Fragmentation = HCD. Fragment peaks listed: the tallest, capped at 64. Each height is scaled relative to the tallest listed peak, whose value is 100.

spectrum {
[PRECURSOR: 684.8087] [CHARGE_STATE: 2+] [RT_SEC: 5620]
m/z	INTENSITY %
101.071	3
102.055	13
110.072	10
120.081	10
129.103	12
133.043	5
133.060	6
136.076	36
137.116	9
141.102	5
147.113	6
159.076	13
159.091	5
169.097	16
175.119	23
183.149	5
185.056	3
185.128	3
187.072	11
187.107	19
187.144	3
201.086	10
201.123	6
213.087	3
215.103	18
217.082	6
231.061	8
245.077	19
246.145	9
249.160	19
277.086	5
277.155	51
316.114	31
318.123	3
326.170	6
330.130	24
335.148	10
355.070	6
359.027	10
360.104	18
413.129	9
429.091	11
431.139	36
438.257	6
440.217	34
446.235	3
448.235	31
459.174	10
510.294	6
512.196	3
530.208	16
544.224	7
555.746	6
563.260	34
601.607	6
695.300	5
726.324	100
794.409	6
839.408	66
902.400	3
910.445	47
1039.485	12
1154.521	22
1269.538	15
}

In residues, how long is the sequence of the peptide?
Number of residues: 11.

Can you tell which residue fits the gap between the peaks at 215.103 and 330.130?
Gap of 115.027 observed, consistent with residue mass 115.027 for asparagine (N) with deamidation.

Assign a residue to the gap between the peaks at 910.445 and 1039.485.
The observed gap, 129.040, agrees with the residue mass of glutamate (E), 129.043.

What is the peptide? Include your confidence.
{"VDN[Deamidated]EAIYDIC[Carbamidomethyl]R": "confident"}

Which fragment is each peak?
y5 = 726.324, y6 = 839.408, int. IY = 277.155, y7 = 910.445, imm Y = 136.076, int. DN[Deamidated]EA = 431.139, y4 = 563.260, y3 = 448.235, int. N[Deamidated]EA = 316.114, b3 = 330.130, y1 = 175.119, y9 = 1154.521, a2 = 187.107, int. IY-CO = 249.160, int. N[Deamidated]E = 245.077, b2 = 215.103, int. DN[Deamidated]E = 360.104, b5 = 530.208, y10 = 1269.538, imm E = 102.055, y8 = 1039.485, y2 = 335.148, b4 = 459.174, int. EA = 201.086, int. DN[Deamidated] = 231.061, int. N[Deamidated]E-CO = 217.082, imm C(cam) = 133.043, b5-H2O = 512.196, int. AI = 185.128, y2-NH3 = 318.123

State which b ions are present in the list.
b2, b3, b4 and b5.

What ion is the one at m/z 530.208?
For m/z 530.208, the assignment is b5: the first 5 residues (VDNEA), charge 1+.

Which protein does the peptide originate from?
Tubulin alpha-1A chain (TUBA1A, Q71U36), residues 204 to 214; number of other genes with the same peptide: 7.